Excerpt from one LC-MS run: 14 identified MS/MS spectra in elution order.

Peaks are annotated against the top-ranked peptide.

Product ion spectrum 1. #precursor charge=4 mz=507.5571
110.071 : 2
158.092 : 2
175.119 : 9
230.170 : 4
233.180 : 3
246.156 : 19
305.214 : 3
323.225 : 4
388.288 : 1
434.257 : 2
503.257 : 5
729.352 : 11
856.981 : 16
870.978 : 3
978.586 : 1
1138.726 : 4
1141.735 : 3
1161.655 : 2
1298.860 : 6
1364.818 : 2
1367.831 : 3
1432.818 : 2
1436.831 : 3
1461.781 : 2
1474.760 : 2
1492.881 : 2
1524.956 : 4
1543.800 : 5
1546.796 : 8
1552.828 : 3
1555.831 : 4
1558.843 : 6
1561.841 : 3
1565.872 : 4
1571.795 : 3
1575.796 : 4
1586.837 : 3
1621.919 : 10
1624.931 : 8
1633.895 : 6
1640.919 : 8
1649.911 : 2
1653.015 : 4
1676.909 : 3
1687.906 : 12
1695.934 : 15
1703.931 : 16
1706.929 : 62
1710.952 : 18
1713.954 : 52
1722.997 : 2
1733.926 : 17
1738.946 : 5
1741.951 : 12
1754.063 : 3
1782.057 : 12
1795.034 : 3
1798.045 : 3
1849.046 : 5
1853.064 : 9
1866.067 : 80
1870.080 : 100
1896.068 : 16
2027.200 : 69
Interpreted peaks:
| m/z | ion |
|---|---|
| 158.092 | y1-NH3 |
| 175.119 | y1 |
| 246.156 | y2 |
| 305.214 | whole tag |
| 434.257 | b1 |
| 503.257 | y4 |
| 729.352 | y6 |
| 1161.655 | y7 |
| 1298.860 | b3 |
| 1524.956 | b5 |
| 1653.015 | b6 |
| 1754.063 | a7 |
| 1782.057 | b7 |
| 2027.200 | precursor |
Candidate: [TMTpro]-EK[TMTpro]K[TMTpro]PEQEAR
Probability correct: 90%
Runners-up: none close
Stretches of unproven order: P4-E5

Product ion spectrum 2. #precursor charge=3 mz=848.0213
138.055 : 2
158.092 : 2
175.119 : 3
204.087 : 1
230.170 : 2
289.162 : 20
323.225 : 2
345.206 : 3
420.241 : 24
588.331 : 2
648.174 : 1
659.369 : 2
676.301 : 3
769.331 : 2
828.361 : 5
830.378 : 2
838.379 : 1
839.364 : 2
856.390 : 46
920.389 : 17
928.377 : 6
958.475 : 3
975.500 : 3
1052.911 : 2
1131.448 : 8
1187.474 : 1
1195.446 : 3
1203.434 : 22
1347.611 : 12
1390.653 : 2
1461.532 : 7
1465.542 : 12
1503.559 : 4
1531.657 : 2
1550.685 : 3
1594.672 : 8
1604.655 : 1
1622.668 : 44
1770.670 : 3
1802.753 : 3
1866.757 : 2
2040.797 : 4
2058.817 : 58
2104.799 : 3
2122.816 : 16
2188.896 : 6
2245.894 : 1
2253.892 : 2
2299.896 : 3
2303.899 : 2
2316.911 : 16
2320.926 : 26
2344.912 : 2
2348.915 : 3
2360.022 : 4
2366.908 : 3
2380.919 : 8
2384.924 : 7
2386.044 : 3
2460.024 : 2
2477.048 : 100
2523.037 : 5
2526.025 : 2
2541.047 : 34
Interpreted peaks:
| m/z | ion |
|---|---|
| 158.092 | y1-NH3 |
| 175.119 | y1 |
| 289.162 | y3 |
| 420.241 | b1 |
| 588.331 | b3 |
| 648.174 | int(PC[Carbamidomethyl]DC[Carbamidomethyl]D) |
| 659.369 | b4 |
| 676.301 | y7 |
| 856.390 | y9-CH4SO |
| 920.389 | y9 |
| 958.475 | b6-NH3 |
| 975.500 | b6 |
| 1052.911 | y19-H2O(2+) |
| 1131.448 | y11-CH4SO |
| 1195.446 | y11 |
| 1347.611 | b9 |
| 1503.559 | y14-CH4SO |
| 1594.672 | a11 |
| 1604.655 | b11-H2O |
| 1622.668 | b11 |
| 1802.753 | b13-CH4SO |
| 1866.757 | b13 |
| 2058.817 | y19-CH4SO |
| 2104.799 | y19-H2O |
| 2122.816 | y19 |
| 2253.892 | b17 |
Candidate: [TMTpro]-DPAAC[Carbamidomethyl]RPC[Carbamidomethyl]DC[Carbamidomethyl]DPM[Oxidation]GSQDGGR
Probability correct: 90%
Runners-up: none close
Stretches of unproven order: P2-A3, C5-R6, P7-D9, C10-D11, P12-M13, G14-D17

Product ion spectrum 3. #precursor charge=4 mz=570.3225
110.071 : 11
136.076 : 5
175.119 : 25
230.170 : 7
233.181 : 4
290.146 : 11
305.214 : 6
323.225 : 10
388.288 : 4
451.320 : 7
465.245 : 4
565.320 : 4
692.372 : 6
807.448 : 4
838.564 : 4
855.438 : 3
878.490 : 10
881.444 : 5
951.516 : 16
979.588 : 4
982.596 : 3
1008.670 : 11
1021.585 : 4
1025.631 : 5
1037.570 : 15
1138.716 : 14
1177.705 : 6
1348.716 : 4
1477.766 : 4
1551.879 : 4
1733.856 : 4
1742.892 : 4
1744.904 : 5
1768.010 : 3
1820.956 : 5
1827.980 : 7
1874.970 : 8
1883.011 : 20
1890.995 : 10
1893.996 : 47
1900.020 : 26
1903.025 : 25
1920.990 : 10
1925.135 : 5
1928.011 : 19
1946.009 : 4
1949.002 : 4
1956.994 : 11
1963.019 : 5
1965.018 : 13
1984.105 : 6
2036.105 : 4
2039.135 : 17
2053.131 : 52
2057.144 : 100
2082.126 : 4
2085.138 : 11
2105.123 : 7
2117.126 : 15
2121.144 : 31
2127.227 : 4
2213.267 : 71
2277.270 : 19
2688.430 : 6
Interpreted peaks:
| m/z | ion |
|---|---|
| 175.119 | y1 |
| 290.146 | y2 |
| 305.214 | whole tag |
| 838.564 | a2 |
| 1037.570 | y5 |
| 1177.705 | b5-CH4SO |
| 1348.716 | y8-CH4SO |
| 1477.766 | y9-CH4SO |
| 1925.135 | b8-CH4SO |
Candidate: [TMTpro]-K[TMTpro]EM[Oxidation]IDK[TMTpro]WEDR
Probability correct: 90%
Runners-up: none close
Stretches of unproven order: K1-D5, K6-E8

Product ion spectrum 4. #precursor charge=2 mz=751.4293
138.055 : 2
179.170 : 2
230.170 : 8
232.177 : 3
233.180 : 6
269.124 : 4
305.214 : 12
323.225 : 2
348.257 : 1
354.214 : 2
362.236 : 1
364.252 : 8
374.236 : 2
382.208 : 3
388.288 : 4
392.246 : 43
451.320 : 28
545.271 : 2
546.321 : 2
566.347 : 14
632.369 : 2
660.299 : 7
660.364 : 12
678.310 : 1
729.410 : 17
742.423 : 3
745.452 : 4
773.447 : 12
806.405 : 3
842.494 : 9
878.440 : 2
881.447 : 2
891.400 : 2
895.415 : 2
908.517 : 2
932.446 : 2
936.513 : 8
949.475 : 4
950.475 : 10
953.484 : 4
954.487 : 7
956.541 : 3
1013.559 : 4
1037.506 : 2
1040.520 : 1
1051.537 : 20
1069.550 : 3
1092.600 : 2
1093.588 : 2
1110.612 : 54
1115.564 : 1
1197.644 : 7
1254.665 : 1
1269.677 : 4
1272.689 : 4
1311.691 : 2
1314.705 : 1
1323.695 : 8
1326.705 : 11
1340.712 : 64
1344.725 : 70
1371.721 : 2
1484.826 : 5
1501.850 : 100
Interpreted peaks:
| m/z | ion |
|---|---|
| 269.124 | int(PGN) |
| 305.214 | whole tag |
| 364.252 | a1 |
| 382.208 | int(PGNL) |
| 392.246 | b1 |
| 451.320 | y1 |
| 545.271 | int(PGNLY) |
| 546.321 | b3 |
| 566.347 | y2 |
| 632.369 | a4 |
| 660.299 | int(PGNLYD) |
| 660.364 | b4 |
| 729.410 | y3 |
| 742.423 | precursor-H2O(2+) |
| 745.452 | a5 |
| 773.447 | b5 |
| 842.494 | y4 |
| 908.517 | a6 |
| 936.513 | b6 |
| 956.541 | y5 |
| 1013.559 | y6 |
| 1051.537 | b7 |
| 1092.600 | y7-H2O |
| 1093.588 | y7-NH3 |
| 1110.612 | y7 |
| 1501.850 | precursor |
Candidate: [TMTpro]-SPGNLYDK[TMTpro]
Probability correct: 99%
Runners-up: none close
Stretches of unproven order: none

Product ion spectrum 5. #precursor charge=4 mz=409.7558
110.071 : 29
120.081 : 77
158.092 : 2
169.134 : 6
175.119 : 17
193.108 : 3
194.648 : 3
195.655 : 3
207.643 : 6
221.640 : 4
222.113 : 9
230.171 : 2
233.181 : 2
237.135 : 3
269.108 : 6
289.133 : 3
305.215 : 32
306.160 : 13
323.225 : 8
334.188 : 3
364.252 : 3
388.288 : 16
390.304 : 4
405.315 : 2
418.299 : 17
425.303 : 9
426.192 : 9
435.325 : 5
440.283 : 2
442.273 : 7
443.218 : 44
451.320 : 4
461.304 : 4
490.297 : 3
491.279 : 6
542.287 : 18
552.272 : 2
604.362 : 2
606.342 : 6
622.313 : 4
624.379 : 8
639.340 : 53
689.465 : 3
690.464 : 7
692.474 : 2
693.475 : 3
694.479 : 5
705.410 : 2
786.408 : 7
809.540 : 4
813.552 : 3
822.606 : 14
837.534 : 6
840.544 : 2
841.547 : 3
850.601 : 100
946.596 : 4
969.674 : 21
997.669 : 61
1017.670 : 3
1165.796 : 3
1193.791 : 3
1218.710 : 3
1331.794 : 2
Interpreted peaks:
| m/z | ion |
|---|---|
| 110.071 | imm H |
| 120.081 | imm F |
| 158.092 | y1-NH3 |
| 175.119 | y1 |
| 222.113 | y3(2+) |
| 237.135 | int(VH) |
| 269.108 | int(HM) |
| 289.133 | y2-NH3 |
| 305.215 | whole tag |
| 306.160 | y2 |
| 334.188 | int(PVH) |
| 390.304 | a1 |
| 418.299 | b1 |
| 426.192 | y3-NH3 |
| 443.218 | y3 |
| 542.287 | y4 |
| 622.313 | y5-NH3 |
| 639.340 | y5 |
| 786.408 | y6 |
| 822.606 | a2 |
| 850.601 | b2 |
| 969.674 | a3 |
| 997.669 | b3 |
| 1165.796 | a5 |
| 1193.791 | b5 |
| 1218.710 | y7 |
Candidate: [TMTpro]-LK[TMTpro]FPVHMR
Probability correct: 99%
Runners-up: none close
Stretches of unproven order: none

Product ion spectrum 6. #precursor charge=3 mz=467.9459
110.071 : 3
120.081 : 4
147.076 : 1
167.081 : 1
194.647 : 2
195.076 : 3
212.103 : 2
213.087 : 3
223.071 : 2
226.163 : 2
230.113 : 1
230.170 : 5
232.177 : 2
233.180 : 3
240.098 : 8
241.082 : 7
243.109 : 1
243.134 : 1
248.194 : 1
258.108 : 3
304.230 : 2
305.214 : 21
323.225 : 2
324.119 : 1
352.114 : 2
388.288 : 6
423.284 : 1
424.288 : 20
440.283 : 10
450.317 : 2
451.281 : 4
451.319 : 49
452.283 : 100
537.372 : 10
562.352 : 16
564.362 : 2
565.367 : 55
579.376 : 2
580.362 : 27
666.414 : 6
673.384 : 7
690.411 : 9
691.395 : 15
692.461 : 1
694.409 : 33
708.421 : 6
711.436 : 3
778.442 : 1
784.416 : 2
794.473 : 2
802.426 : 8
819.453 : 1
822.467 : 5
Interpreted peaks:
| m/z | ion |
|---|---|
| 120.081 | imm F |
| 226.163 | y1(2+) |
| 240.098 | int(EAG-H2O) |
| 243.134 | int(LE) |
| 258.108 | int(EAG) |
| 305.214 | whole tag |
| 424.288 | a1 |
| 451.319 | y1 |
| 452.283 | b1 |
| 537.372 | a2 |
| 562.352 | y3-NH3 |
| 565.367 | b2 |
| 579.376 | y3 |
| 666.414 | a3 |
| 690.411 | y4-H2O |
| 691.395 | y4-NH3 |
| 694.409 | b3 |
| 708.421 | y4 |
| 819.453 | y5-H2O |
Candidate: [TMTpro]-FLEEAGK[TMTpro]
Probability correct: 90%
Runners-up: none close
Stretches of unproven order: A5-G6

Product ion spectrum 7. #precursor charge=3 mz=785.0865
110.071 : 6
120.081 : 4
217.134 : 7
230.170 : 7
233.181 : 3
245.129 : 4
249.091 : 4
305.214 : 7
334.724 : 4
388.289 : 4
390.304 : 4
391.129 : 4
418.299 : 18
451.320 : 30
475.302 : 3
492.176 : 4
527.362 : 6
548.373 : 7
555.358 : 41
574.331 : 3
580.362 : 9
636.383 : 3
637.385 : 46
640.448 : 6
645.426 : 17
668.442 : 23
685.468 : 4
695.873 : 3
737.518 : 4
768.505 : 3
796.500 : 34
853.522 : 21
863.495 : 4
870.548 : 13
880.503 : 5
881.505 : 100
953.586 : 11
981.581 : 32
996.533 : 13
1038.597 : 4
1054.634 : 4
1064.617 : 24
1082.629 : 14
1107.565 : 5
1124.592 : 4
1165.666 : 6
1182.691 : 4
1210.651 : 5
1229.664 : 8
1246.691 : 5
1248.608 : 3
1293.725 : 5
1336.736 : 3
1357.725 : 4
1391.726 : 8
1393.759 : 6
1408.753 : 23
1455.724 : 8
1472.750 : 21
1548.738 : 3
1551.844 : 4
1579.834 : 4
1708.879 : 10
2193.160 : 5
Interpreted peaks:
| m/z | ion |
|---|---|
| 110.071 | imm H |
| 120.081 | imm F |
| 217.134 | int(PF-CO) |
| 245.129 | int(PF) |
| 249.091 | int(TM[Oxidation]) |
| 305.214 | whole tag |
| 334.724 | b3(2+) |
| 390.304 | a1 |
| 391.129 | int(M[Oxidation]QD) |
| 418.299 | b1 |
| 451.320 | y1 |
| 492.176 | int(TM[Oxidation]QD) |
| 527.362 | a2 |
| 555.358 | b2 |
| 580.362 | y2 |
| 637.385 | y3 |
| 640.448 | a3 |
| 668.442 | b3 |
| 768.505 | a4 |
| 796.500 | b4 |
| 853.522 | b5 |
| 863.495 | y5-H2O |
| 881.505 | y5 |
| 953.586 | a6 |
| 981.581 | b6 |
| 996.533 | y6 |
| 1054.634 | a7 |
| 1064.617 | b7-H2O |
| 1082.629 | b7 |
| 1107.565 | y7-NH3 |
| 1124.592 | y7 |
| 1165.666 | b8-CH4SO |
| 1229.664 | b8 |
| 1293.725 | b9-CH4SO |
| 1357.725 | b9 |
| 1408.753 | b10-CH4SO |
| 1455.724 | b10-NH3 |
| 1472.750 | b10 |
Candidate: [TMTpro]-LHLQGQTM[Oxidation]QDPFGEK[TMTpro]
Probability correct: 99%
Runners-up: none close
Stretches of unproven order: P11-F12

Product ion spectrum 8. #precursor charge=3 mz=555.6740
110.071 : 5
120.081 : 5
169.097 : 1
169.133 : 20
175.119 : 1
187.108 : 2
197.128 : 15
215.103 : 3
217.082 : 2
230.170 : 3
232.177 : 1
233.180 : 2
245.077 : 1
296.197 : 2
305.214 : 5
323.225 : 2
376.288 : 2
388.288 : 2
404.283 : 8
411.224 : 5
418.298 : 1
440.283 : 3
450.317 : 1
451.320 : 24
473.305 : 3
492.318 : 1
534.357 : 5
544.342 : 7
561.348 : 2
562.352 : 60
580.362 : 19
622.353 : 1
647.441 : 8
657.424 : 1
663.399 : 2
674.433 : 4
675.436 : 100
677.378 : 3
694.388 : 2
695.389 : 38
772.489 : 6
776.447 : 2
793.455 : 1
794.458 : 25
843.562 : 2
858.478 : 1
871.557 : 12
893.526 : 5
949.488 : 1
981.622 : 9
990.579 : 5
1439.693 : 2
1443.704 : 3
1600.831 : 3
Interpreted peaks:
| m/z | ion |
|---|---|
| 169.133 | int(PV-CO) |
| 187.108 | int(VD-CO) |
| 197.128 | int(PV) |
| 215.103 | int(VD) |
| 217.082 | int(DE-CO) |
| 245.077 | int(DE) |
| 296.197 | int(PVV) |
| 305.214 | whole tag |
| 376.288 | a1 |
| 404.283 | b1 |
| 411.224 | int(PVVD) |
| 451.320 | y1 |
| 473.305 | b2-H2O |
| 534.357 | a3 |
| 544.342 | b3-H2O |
| 562.352 | b3 |
| 580.362 | y2 |
| 647.441 | a4 |
| 657.424 | b4-H2O |
| 675.436 | b4 |
| 677.378 | y3-H2O |
| 695.389 | y3 |
| 772.489 | b5 |
| 776.447 | y4-H2O |
| 794.458 | y4 |
| 843.562 | a6 |
| 871.557 | b6 |
| 893.526 | y5 |
| 990.579 | y6 |
Candidate: [TMTpro]-VSALPVVDEK[TMTpro]
Probability correct: 99%
Runners-up: none close
Stretches of unproven order: S2-A3

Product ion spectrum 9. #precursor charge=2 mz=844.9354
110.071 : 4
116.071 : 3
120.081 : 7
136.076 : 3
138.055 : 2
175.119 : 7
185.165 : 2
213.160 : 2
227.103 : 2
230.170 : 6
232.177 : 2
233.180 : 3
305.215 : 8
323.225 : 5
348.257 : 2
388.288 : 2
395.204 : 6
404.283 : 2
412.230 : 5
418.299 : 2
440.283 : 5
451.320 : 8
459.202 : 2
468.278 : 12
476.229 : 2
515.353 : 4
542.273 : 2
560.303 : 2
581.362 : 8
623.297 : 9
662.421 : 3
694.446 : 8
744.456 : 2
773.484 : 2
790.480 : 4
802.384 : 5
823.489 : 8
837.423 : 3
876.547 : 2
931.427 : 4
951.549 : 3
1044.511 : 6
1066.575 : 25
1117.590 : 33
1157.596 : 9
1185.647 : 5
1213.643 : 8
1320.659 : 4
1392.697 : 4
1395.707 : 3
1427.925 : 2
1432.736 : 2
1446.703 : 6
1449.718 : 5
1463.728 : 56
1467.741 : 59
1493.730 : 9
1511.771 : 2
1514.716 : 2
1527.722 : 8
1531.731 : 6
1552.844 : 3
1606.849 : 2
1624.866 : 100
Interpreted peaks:
| m/z | ion |
|---|---|
| 120.081 | imm F |
| 136.076 | imm Y |
| 175.119 | y1 |
| 305.215 | whole tag |
| 412.230 | y4-CH4SO |
| 440.283 | a1 |
| 459.202 | y4-NH3 |
| 468.278 | b1 |
| 476.229 | y4 |
| 581.362 | b2 |
| 623.297 | y5 |
| 694.446 | b3 |
| 802.384 | y7-CH4SO |
| 823.489 | b4 |
| 931.427 | y8-CH4SO |
| 951.549 | b5 |
| 1044.511 | y9-CH4SO |
| 1066.575 | b6 |
| 1157.596 | y10-CH4SO |
| 1185.647 | a7 |
| 1213.643 | b7 |
Candidate: [TMTpro]-YLLEQDFPGM[Oxidation]R
Probability correct: 99%
Runners-up: none close
Stretches of unproven order: P8-M10

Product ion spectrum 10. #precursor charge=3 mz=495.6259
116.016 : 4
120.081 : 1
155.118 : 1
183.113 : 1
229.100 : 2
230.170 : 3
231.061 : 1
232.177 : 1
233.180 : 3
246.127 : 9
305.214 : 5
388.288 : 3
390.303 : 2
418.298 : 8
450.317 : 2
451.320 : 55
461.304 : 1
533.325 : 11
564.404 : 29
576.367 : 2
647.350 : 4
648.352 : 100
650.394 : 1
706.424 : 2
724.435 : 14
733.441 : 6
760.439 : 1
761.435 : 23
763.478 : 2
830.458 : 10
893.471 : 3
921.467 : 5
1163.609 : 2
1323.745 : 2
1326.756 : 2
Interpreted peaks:
| m/z | ion |
|---|---|
| 231.061 | int(DD) |
| 305.214 | whole tag |
| 390.303 | a1 |
| 418.298 | b1 |
| 451.320 | y1 |
| 533.325 | b2 |
| 564.404 | y2 |
| 648.352 | b3 |
| 706.424 | y3-H2O |
| 724.435 | y3 |
| 733.441 | a4 |
| 761.435 | b4 |
| 893.471 | a5 |
| 921.467 | b5 |
Candidate: [TMTpro]-LDDIC[Carbamidomethyl]LK[TMTpro]
Probability correct: 99%
Runners-up: none close
Stretches of unproven order: none

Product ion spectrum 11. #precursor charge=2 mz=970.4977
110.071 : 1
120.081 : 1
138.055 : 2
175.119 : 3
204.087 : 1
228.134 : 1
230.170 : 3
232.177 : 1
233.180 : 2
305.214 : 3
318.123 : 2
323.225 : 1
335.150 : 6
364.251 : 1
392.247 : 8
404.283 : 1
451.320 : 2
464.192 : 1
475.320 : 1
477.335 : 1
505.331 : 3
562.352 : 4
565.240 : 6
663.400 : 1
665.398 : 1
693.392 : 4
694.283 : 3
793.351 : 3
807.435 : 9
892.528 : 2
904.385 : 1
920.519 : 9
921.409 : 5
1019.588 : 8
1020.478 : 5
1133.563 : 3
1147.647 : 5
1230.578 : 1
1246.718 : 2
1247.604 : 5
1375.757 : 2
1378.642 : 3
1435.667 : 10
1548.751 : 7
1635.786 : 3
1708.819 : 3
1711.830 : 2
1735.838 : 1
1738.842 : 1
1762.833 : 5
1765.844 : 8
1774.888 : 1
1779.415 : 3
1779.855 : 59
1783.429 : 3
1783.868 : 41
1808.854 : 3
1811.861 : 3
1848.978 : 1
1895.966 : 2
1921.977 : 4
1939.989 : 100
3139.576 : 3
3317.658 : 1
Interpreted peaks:
| m/z | ion |
|---|---|
| 175.119 | y1 |
| 305.214 | whole tag |
| 318.123 | y2-NH3 |
| 335.150 | y2 |
| 364.251 | a1 |
| 392.247 | b1 |
| 464.192 | y3 |
| 477.335 | a2 |
| 505.331 | b2 |
| 562.352 | b3 |
| 565.240 | y4 |
| 665.398 | a4 |
| 693.392 | b4 |
| 694.283 | y5 |
| 793.351 | y6 |
| 807.435 | b5 |
| 892.528 | a6 |
| 904.385 | y7-NH3 |
| 920.519 | b6 |
| 921.409 | y7 |
| 1019.588 | b7 |
| 1020.478 | y8 |
| 1133.563 | y9 |
| 1147.647 | b8 |
| 1230.578 | y10-NH3 |
| 1246.718 | b9 |
| 1247.604 | y10 |
| 1375.757 | b10 |
| 1378.642 | y11 |
| 1435.667 | y12 |
| 1548.751 | y13 |
| 1939.989 | precursor |
Candidate: [TMTpro]-SLGMNLVQVETEC[Carbamidomethyl]R
Probability correct: 99%
Runners-up: none close
Stretches of unproven order: none

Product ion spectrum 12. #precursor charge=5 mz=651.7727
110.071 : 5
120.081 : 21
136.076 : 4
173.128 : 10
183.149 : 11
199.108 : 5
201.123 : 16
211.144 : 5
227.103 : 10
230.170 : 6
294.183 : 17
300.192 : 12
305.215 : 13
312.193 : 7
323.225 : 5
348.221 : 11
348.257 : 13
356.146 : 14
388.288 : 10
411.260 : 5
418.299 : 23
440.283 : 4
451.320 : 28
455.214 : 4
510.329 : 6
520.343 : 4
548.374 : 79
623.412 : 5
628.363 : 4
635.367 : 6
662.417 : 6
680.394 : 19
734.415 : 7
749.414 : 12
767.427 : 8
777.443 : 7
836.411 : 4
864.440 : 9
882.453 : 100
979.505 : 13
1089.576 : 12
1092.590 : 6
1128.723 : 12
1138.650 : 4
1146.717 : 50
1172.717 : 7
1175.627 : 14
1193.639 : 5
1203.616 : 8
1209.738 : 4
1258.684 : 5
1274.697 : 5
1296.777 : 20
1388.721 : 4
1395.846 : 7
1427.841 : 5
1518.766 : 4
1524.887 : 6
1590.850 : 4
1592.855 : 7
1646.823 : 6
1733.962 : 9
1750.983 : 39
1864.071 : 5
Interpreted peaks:
| m/z | ion |
|---|---|
| 120.081 | imm F |
| 173.128 | int(TV-CO) |
| 183.149 | int(PI-CO) |
| 199.108 | int(PE-CO) |
| 201.123 | int(TV) |
| 211.144 | int(PI) |
| 227.103 | int(PE) |
| 294.183 | int(PIT-H2O) |
| 300.192 | int(TVV) |
| 305.215 | whole tag |
| 312.193 | int(PIT) |
| 356.146 | int(PEE) |
| 411.260 | int(PITV) |
| 418.299 | b1 |
| 451.320 | y1 |
| 455.214 | int(PEEV) |
| 510.329 | int(PITVV) |
| 520.343 | int(SK[TMTpro]) |
| 548.374 | y2 |
| 623.412 | int(PITVVL) |
| 635.367 | int(SK[TMTpro]D) |
| 662.417 | y3 |
| 680.394 | b3 |
| 749.414 | b4-H2O |
| 767.427 | b4 |
| 777.443 | y4 |
| 864.440 | b5-H2O |
| 882.453 | b5 |
| 979.505 | b6 |
| 1092.590 | b7 |
| 1175.627 | b8-H2O |
| 1193.639 | b8 |
| 1209.738 | y5 |
| 1274.697 | b9-H2O |
| 1296.777 | y6 |
| 1395.846 | y7 |
| 1524.887 | y8 |
| 1733.962 | y10-NH3 |
| 1750.983 | y10 |
| 1864.071 | y11 |
Candidate: [TMTpro]-LFDSDPITVVLPEEVSK[TMTpro]DNPK[TMTpro]
Probability correct: 99%
Runners-up: none close
Stretches of unproven order: F2-D3, P12-E13

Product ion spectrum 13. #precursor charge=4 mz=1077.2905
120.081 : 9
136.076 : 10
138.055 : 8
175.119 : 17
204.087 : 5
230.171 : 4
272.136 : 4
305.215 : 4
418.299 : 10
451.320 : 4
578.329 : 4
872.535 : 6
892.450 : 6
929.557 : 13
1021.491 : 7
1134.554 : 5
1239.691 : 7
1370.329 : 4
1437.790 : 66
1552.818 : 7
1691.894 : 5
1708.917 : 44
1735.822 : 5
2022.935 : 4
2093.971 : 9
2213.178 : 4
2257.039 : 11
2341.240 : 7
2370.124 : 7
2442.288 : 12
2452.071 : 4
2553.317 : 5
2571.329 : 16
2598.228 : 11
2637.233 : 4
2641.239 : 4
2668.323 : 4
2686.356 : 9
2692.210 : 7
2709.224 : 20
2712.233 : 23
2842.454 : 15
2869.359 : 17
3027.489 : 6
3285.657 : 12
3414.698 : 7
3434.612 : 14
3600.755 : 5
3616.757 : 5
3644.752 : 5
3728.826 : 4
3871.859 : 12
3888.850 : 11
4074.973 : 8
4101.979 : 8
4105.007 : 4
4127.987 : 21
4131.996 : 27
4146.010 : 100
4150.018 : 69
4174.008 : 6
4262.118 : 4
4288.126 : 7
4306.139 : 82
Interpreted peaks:
| m/z | ion |
|---|---|
| 120.081 | imm F |
| 136.076 | imm Y |
| 175.119 | y1 |
| 272.136 | int(DR) |
| 305.215 | whole tag |
| 418.299 | b1 |
| 578.329 | b2 |
| 872.535 | y7 |
| 892.450 | b5 |
| 929.557 | y8 |
| 1021.491 | b6 |
| 1239.691 | y10 |
| 1437.790 | y12 |
| 1552.818 | y13 |
| 1691.894 | y14-NH3 |
| 1708.917 | y14 |
| 1735.822 | b12 |
| 2022.935 | b15 |
| 2093.971 | b16 |
| 2213.178 | y18 |
| 2257.039 | b17 |
| 2341.240 | y20 |
| 2370.124 | b18 |
| 2442.288 | y21 |
| 2553.317 | y22-H2O |
| 2571.329 | y22 |
| 2598.228 | b20 |
| 2668.323 | y23-H2O |
| 2686.356 | y23 |
| 2842.454 | y24 |
| 2869.359 | b22 |
| 3027.489 | y26-NH3 |
| 3285.657 | y28 |
| 3414.698 | y29 |
| 3434.612 | b27 |
| 3600.755 | y31 |
| 3616.757 | a29 |
| 3644.752 | b29 |
| 3728.826 | y32 |
| 3871.859 | b31 |
| 3888.850 | y33 |
| 4131.996 | b33 |
| 4306.139 | precursor |
Candidate: [TMTpro]-LC[Carbamidomethyl]QGEELQSDRDETGAYLIDRDPTYFGPILNFLR
Probability correct: 99%
Runners-up: none close
Stretches of unproven order: G4-E5, L7-D10, I19-D20, P23-T24, Y25-F26, P28-I29, L30-N31, F32-L33

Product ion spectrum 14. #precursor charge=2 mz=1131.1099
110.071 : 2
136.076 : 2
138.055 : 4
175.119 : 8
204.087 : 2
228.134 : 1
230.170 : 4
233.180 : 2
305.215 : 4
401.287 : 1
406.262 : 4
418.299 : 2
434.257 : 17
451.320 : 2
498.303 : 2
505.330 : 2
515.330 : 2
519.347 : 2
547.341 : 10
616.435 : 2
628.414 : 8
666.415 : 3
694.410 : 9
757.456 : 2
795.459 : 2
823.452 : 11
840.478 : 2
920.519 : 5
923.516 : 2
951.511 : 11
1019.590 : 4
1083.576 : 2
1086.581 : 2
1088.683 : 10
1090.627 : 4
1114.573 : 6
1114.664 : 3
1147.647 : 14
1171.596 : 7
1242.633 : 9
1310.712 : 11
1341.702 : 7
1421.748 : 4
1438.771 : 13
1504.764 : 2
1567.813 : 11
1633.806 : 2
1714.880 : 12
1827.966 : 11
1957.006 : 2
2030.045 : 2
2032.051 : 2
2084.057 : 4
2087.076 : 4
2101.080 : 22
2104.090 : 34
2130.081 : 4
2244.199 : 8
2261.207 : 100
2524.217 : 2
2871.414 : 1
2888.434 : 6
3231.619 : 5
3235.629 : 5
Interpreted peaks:
| m/z | ion |
|---|---|
| 136.076 | imm Y |
| 175.119 | y1 |
| 228.134 | int(IN) |
| 305.215 | whole tag |
| 401.287 | y3 |
| 406.262 | a1 |
| 434.257 | b1 |
| 498.303 | y4-NH3 |
| 515.330 | y4 |
| 519.347 | a2 |
| 547.341 | b2 |
| 628.414 | y5 |
| 666.415 | a3 |
| 694.410 | b3 |
| 757.456 | y6 |
| 795.459 | a4 |
| 823.452 | b4 |
| 920.519 | y7 |
| 923.516 | a5 |
| 951.511 | b5 |
| 1019.590 | y8 |
| 1086.581 | a6 |
| 1090.627 | y9 |
| 1114.573 | b6 |
| 1147.647 | y10 |
| 1171.596 | b7 |
| 1242.633 | b8 |
| 1310.712 | y11 |
| 1341.702 | b9 |
| 1421.748 | y12-NH3 |
| 1438.771 | y12 |
| 1504.764 | b10 |
| 1567.813 | y13 |
| 1633.806 | b11 |
| 1714.880 | y14 |
| 1827.966 | y15 |
| 1957.006 | b14-NH3 |
| 2261.207 | precursor |
Candidate: [TMTpro]-ELFEQYGAVYEINILR
Probability correct: 99%
Runners-up: none close
Stretches of unproven order: none

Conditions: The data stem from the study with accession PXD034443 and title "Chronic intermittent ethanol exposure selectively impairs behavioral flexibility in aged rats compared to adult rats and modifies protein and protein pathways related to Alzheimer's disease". Origin (species): Rattus norvegicus. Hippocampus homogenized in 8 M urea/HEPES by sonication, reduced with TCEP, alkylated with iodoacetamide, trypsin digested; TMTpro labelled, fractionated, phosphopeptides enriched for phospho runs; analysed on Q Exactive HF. The enzyme used for digestion was trypsin. Data were collected on Q Exactive HF.